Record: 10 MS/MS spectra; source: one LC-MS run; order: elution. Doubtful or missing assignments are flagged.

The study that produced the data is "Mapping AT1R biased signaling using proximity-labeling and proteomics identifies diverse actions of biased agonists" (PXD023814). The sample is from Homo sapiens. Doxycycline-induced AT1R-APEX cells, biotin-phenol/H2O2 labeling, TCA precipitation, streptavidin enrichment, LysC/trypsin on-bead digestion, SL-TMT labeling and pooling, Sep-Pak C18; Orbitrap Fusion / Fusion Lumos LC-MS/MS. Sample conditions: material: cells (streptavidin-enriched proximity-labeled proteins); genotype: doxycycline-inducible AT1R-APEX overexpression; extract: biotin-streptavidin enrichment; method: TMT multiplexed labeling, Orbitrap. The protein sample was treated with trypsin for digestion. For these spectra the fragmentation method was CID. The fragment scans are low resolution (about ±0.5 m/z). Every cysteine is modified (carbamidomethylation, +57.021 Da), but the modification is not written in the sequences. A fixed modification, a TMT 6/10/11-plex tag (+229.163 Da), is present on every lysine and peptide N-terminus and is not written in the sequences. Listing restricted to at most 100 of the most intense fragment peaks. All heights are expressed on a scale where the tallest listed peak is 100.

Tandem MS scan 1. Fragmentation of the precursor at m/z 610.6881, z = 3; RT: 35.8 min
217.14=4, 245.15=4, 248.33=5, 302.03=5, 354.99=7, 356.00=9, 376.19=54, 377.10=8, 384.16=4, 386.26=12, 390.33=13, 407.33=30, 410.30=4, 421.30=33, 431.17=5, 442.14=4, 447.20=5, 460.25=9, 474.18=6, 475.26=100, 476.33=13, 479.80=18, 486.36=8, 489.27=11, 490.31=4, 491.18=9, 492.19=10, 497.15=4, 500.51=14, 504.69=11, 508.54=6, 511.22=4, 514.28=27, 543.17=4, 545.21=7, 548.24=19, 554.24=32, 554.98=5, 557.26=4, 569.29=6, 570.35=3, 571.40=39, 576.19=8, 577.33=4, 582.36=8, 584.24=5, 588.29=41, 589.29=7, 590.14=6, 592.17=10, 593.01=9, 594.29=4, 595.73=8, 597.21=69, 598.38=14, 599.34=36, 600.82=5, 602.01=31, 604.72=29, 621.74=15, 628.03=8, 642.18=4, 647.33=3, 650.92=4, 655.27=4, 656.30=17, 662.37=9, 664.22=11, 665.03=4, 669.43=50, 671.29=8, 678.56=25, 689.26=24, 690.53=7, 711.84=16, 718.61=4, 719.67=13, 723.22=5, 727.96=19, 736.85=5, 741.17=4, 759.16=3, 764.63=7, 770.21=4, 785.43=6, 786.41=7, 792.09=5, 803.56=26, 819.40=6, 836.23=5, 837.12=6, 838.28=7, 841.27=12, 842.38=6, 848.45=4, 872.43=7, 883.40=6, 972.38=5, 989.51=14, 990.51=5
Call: VMHPFWNTIVK (99%)
Molecular formula: C82[13C]8H138N18[15N]2O18S
Precursor mass error: -0.2 ppm
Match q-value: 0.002
Protein: Ethanolaminephosphotransferase 1 (SELENOI, Q9C0D9)
Explained peaks: 376.19 is y(1) +K; 475.26 is y(2) +V; 588.29 is y(3) +I; 689.26 is y(4) +T; 803.56 is y(5) +N; 989.51 is y(6) +W; 460.25 is b(2) +VM; 597.21 is b(3) +H; 841.27 is b(5) +PF; 421.30 is b(5) 2+; 514.28 is b(6) 2+ +W; 571.40 is b(7) 2+ +N; 621.74 is b(8) 2+ +T; 678.56 is b(9) 2+ +I; 727.96 is b(10) 2+ +V; 669.43 is b(9)-H2O 2+; 604.72 is precursor-H2O 3+; 377.10 is y(1) 13C; 476.33 is y(2) 13C; 589.29 is y(3) 13C; 598.38 is b(3) 13C; 842.38 is b(5) 13C; 990.51 is y(6) 13C

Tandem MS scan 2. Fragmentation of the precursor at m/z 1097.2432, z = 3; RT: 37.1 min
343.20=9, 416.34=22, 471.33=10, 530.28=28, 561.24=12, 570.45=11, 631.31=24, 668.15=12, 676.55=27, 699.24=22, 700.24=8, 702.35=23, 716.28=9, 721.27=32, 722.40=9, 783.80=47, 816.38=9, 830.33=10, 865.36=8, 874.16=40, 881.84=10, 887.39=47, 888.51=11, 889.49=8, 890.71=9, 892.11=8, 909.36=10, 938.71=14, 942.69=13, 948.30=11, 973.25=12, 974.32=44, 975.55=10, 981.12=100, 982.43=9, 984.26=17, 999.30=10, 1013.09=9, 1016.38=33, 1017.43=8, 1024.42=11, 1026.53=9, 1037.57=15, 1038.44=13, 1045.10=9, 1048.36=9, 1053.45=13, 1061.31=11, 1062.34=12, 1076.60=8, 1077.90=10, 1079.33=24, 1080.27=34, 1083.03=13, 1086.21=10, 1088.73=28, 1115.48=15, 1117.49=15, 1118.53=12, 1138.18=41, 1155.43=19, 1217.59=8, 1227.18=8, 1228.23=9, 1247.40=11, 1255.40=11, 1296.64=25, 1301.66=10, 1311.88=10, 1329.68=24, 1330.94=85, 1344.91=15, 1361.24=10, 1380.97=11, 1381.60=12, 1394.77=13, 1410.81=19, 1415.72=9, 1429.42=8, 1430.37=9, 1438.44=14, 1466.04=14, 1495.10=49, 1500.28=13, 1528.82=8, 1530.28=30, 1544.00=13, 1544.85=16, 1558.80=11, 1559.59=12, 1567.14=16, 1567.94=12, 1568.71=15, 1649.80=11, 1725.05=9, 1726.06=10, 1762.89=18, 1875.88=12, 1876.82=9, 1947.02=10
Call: no confident match

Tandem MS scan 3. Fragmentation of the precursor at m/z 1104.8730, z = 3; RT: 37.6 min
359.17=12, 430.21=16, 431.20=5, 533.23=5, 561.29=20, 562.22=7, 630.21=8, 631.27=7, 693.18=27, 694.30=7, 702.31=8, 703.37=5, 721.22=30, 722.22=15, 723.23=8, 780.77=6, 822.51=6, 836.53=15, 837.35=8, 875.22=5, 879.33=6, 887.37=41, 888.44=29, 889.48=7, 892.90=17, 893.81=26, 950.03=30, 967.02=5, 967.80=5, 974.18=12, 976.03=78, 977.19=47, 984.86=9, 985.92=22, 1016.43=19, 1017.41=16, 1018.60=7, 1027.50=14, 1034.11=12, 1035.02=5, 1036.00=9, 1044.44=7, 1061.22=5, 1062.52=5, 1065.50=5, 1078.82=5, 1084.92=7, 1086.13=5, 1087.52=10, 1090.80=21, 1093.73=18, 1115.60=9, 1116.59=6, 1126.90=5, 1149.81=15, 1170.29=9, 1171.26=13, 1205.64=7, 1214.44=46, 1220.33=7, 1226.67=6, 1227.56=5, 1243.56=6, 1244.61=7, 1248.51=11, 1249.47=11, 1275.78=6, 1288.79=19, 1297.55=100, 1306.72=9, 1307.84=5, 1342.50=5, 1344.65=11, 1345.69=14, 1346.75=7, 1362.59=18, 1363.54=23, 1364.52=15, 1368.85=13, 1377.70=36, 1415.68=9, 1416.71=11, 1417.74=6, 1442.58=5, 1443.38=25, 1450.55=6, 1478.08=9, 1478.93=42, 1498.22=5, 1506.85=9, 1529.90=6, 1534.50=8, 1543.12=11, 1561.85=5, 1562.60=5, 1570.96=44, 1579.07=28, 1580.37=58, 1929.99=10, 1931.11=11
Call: no reliable match

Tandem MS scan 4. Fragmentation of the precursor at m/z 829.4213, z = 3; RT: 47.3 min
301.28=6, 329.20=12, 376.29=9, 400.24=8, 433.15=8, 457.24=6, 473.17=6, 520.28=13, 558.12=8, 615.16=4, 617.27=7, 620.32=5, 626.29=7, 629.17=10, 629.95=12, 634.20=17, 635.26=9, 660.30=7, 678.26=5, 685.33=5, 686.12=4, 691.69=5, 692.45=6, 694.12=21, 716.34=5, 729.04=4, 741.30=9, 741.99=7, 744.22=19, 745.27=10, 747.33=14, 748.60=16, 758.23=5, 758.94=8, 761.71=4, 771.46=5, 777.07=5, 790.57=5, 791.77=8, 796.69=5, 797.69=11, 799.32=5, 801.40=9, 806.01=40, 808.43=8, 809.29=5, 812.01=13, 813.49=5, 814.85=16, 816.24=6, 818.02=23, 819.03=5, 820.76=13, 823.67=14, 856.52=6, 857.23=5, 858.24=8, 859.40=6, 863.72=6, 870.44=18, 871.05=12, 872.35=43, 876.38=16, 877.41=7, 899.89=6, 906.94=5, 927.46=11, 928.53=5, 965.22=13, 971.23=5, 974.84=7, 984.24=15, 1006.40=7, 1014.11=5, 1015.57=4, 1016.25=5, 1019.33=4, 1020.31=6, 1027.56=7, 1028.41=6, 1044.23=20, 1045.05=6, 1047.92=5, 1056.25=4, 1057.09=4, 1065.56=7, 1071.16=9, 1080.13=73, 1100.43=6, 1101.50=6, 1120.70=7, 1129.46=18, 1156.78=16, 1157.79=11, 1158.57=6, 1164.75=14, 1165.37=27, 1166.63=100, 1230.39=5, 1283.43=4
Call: no reliable match

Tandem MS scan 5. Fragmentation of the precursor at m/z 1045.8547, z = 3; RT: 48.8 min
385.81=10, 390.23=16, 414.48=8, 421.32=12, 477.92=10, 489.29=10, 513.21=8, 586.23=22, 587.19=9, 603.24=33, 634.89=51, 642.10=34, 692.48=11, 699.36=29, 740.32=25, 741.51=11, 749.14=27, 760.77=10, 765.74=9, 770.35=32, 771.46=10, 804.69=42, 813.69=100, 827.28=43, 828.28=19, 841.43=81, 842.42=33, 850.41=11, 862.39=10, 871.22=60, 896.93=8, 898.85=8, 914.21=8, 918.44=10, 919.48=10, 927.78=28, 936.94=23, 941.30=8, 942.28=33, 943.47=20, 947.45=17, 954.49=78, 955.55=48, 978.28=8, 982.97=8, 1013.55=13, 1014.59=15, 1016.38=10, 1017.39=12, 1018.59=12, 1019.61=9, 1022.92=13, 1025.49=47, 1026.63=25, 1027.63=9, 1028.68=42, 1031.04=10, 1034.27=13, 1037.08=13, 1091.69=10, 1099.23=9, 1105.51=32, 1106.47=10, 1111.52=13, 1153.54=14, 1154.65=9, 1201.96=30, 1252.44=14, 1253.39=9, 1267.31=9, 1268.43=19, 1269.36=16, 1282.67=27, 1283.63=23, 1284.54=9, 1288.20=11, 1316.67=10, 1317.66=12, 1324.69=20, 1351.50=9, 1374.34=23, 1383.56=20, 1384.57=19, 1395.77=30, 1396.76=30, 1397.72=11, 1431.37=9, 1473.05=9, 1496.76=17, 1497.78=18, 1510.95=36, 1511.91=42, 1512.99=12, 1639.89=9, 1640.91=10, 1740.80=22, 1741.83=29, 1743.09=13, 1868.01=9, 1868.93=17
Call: VEQIAAIAQELN[+0.9840]ELDYYDSHNVNTR (98%)
Molecular formula: C133[13C]4H212N35[15N]O48
Precursor mass error: +2.0 ppm
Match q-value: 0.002
Protein: Alpha-actinin-4 (ACTN4, O43707)
Explained peaks: 390.23 is y(3) +NTR; 489.29 is y(4) +V; 603.24 is y(5) +N; 740.32 is y(6) +H; 827.28 is y(7) +S; 942.28 is y(8) +D; 1105.51 is y(9) +Y; 1268.43 is y(10) +Y; 634.89 is y(10) 2+; 1383.56 is y(11) +D; 692.48 is y(11) 2+; 813.69 is y(13) 2+ +EL; 1740.80 is y(14) +N[+0.9840]; 871.22 is y(14) 2+; 1091.69 is y(18) 2+; 586.23 is b(3) +VEQ; 699.36 is b(4) +I; 770.35 is b(5) +A; 841.43 is b(6) +A; 954.49 is b(7) +I; 1025.49 is b(8) +A; 1153.54 is b(9) +Q; 1282.67 is b(10) +E; 1395.77 is b(11) +L; 1639.89 is b(13) +N[+0.9840]E; 1868.01 is b(15) +LD; 587.19 is b(3) 13C; 741.51 is y(6) 13C; 771.46 is b(5) 13C; 828.28 is y(7) 13C; 842.42 is b(6) 13C; 943.47 is y(8) 13C; 955.55 is b(7) 13C; 1026.63 is b(8) 13C; 1106.47 is y(9) 13C; 1154.65 is b(9) 13C; 1269.36 is y(10) 13C; 1283.63 is b(10) 13C; 1384.57 is y(11) 13C; 1396.76 is b(11) 13C; 1640.91 is b(13) 13C; 1741.83 is y(14) 13C

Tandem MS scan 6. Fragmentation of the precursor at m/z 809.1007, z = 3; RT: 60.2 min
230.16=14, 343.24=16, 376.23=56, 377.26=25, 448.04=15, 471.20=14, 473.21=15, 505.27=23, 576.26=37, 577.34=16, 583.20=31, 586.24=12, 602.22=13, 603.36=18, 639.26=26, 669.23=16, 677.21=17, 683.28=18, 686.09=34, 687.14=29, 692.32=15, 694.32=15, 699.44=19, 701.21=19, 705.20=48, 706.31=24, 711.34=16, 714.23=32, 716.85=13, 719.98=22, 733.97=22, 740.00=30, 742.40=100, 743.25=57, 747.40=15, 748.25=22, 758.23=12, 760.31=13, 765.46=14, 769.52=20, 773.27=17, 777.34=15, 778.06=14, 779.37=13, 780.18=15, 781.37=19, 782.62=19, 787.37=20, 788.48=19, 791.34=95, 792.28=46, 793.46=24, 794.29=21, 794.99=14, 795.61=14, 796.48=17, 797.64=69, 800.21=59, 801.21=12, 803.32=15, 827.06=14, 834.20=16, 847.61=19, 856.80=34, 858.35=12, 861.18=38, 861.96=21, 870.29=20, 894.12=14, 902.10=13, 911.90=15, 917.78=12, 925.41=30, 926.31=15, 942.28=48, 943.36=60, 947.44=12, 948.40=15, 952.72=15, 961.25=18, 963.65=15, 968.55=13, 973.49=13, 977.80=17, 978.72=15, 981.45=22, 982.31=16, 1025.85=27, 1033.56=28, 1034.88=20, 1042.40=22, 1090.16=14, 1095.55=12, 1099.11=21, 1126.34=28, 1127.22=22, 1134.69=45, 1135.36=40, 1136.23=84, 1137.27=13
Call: unidentified

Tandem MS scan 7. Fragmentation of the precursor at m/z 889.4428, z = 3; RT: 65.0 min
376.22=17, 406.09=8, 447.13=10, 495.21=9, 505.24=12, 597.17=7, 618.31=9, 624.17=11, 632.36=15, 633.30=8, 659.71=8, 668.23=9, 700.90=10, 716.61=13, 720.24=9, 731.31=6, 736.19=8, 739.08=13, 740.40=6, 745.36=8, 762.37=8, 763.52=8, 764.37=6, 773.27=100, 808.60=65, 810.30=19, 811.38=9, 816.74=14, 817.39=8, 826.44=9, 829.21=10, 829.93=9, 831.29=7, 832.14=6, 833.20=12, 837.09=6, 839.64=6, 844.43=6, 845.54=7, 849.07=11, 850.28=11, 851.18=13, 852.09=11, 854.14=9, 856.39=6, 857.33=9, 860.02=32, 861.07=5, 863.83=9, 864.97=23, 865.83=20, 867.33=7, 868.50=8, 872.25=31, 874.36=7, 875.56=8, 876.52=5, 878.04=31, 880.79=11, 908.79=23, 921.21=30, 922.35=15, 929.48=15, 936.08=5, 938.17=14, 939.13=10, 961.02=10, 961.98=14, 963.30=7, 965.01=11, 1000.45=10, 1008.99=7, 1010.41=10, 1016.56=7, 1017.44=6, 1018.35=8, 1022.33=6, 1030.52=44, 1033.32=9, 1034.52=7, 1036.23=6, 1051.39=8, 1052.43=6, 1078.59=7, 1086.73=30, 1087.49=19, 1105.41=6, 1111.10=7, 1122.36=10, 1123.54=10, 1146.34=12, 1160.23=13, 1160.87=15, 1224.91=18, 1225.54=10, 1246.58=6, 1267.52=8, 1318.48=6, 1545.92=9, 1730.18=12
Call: LDNYDAPDIANIAISNELFEEA (90%)
Molecular formula: C115[13C]4H181N26[15N]O42
Precursor mass error: +3.9 ppm
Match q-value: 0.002
Protein: Clathrin heavy chain 1 (CLTC, Q00610)
Explained peaks: 495.21 is y(4); 851.18 is y(7) +NEL; 938.17 is y(8) +S; 1051.39 is y(9) +I; 1122.36 is y(10) +A; 1018.35 is b(7); 1246.58 is b(9) +DI; 716.61 is b(11) 2+ +AN; 773.27 is b(12) 2+ +I; 808.60 is b(13) 2+ +A; 864.97 is b(14) 2+ +I; 1086.73 is b(18) 2+; 1160.23 is b(19) 2+ +F; 1224.91 is b(20) 2+ +E; 1033.32 is y(9)-H2O; 833.20 is y(7)-H2O or b(5)-NH3; 921.21 is b(6) or y(8)-NH3; 939.13 is y(8) 13C; 1034.52 is y(9)-H2O 13C; 1052.43 is y(9) 13C

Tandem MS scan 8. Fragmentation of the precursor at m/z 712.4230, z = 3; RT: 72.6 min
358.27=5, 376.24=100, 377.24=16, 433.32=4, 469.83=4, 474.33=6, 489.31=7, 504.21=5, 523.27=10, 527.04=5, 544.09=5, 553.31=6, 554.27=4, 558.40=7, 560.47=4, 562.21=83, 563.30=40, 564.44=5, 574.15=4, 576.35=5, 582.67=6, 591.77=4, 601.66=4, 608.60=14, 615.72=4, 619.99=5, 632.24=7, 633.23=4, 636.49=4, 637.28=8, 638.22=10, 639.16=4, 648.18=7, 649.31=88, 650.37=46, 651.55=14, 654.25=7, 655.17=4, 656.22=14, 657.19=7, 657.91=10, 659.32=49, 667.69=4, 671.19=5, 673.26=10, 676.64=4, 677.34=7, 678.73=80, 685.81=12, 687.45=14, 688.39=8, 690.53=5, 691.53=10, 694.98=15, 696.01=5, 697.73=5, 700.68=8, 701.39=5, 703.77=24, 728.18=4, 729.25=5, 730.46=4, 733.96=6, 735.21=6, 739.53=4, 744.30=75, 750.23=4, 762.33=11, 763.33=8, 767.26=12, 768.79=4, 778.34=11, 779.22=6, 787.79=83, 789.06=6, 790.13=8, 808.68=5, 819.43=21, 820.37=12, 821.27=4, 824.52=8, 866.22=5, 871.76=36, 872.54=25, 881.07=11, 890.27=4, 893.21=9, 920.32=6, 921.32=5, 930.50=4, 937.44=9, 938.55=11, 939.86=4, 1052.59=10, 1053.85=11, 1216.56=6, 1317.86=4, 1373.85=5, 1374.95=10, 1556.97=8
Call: PLLTLGLDYTGISWK (99%)
Molecular formula: C96[13C]8H165N19[15N]2O26
Precursor mass error: +1.3 ppm
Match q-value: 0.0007
Protein: Xaa-Pro aminopeptidase 1 (XPNPEP1, Q9NQW7)
Explained peaks: 376.24 is y(1) +K; 562.21 is y(2) +W; 649.31 is y(3) +S; 762.33 is y(4) +I; 819.43 is y(5) +G; 656.22 is y(9) 2+; 553.31 is b(3) +PLL; 654.25 is b(4) +T; 824.52 is b(6) +LG; 937.44 is b(7) +L; 1052.59 is b(8) +D; 608.60 is b(9) 2+ +Y; 659.32 is b(10) 2+ +T; 687.45 is b(11) 2+ +G; 744.30 is b(12) 2+ +I; 787.79 is b(13) 2+ +S; 632.24 is y(3)-NH3; 637.28 is b(4)-NH3; 778.34 is b(13)-H2O 2+; 377.24 is y(1) 13C; 563.30 is y(2) 13C; 650.37 is y(3) 13C; 655.17 is b(4) 13C; 820.37 is y(5) 13C

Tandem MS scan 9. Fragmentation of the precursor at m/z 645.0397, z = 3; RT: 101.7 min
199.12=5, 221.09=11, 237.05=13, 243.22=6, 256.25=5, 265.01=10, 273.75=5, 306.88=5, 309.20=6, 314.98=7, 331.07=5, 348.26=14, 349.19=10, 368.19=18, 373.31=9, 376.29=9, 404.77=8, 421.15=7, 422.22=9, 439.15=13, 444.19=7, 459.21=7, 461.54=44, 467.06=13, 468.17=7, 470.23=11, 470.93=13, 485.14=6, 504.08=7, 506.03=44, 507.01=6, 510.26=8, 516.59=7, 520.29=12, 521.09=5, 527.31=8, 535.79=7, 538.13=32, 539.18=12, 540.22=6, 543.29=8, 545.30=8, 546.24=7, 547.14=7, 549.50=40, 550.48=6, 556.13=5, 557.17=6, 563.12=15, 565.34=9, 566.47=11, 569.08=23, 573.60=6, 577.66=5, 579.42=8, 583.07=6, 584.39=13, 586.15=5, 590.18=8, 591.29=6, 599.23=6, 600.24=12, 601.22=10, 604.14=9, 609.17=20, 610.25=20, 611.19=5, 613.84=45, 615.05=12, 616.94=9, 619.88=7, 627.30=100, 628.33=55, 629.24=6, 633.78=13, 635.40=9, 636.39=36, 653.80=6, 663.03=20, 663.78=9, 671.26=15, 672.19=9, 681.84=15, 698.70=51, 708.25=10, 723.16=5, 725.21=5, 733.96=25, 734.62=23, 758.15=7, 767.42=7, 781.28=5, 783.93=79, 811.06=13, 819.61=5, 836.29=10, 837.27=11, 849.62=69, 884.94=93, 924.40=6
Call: TPIIATLASGAVAAVMAF (90%)
Molecular formula: C86[13C]4H150N19[15N]O24S
Precursor mass error: +0.8 ppm
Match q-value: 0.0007
Protein: High affinity cationic amino acid transporter 1 (SLC7A1, P30825)
Explained peaks: 237.05 is y(2) +AF; 368.19 is y(3) +M; 467.06 is y(4) +V; 538.13 is y(5) +A; 609.17 is y(6) +A; 708.25 is y(7) +V; 836.29 is y(9) +GA; 331.07 is b(1) +T; 549.50 is b(9) 2+; 613.84 is b(11) 2+ +GA; 663.03 is b(12) 2+ +V; 698.70 is b(13) 2+ +A; 733.96 is b(14) 2+ +A; 783.93 is b(15) 2+ +V; 884.94 is b(17) 2+ +MA; 636.39 is b(4)-H2O; 539.18 is y(5) 13C

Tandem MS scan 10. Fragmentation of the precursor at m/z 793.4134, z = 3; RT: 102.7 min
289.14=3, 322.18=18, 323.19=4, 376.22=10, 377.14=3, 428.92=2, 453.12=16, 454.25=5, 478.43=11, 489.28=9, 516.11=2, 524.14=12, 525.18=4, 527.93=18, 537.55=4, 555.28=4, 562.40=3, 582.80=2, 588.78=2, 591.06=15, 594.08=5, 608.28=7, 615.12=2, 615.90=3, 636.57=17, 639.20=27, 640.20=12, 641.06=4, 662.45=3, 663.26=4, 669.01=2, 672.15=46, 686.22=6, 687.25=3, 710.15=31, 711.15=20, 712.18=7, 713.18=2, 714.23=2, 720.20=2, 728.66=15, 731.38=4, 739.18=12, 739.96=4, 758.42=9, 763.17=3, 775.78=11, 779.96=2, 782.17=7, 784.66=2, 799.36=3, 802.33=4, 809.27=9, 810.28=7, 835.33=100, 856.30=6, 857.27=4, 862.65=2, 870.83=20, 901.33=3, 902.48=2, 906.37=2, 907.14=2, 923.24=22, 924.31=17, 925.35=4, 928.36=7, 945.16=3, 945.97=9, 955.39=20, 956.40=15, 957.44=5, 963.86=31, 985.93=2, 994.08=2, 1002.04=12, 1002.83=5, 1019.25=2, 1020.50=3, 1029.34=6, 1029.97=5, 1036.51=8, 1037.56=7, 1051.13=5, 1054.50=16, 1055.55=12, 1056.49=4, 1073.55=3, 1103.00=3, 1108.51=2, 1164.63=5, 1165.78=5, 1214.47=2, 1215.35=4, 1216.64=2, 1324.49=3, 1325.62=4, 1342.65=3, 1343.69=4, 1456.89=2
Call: PDIMLGVVCGALNVADAMFR (99%)
Molecular formula: C101[13C]4H173N26[15N]O29S3
Precursor mass error: +1.0 ppm
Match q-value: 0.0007
Protein: Acetyl-CoA carboxylase 2 (ACACB, O00763)
Explained peaks: 322.18 is y(2) +FR; 453.12 is y(3) +M; 524.14 is y(4) +A; 639.20 is y(5) +D; 710.15 is y(6) +A; 809.27 is y(7) +V; 923.24 is y(8) +N; 582.80 is y(11) 2+ +GAL; 1324.49 is y(12) +C; 555.28 is b(3) +PDI; 686.22 is b(4) +M; 799.36 is b(5) +L; 856.30 is b(6) +G; 955.39 is b(7) +V; 1054.50 is b(8) +V; 527.93 is b(8) 2+; 1214.47 is b(9) +C; 636.57 is b(10) 2+ +G; 1342.65 is b(11) +A; 672.15 is b(11) 2+; 728.66 is b(12) 2+ +L; 835.33 is b(14) 2+ +NV; 870.83 is b(15) 2+ +A; 963.86 is b(17) 2+ +DA; 1036.51 is y(9) or b(8)-H2O; 454.25 is y(3) 13C; 525.18 is y(4) 13C; 640.20 is y(5) 13C; 687.25 is b(4) 13C; 924.31 is y(8) 13C; 956.40 is b(7) 13C; 1055.55 is b(8) 13C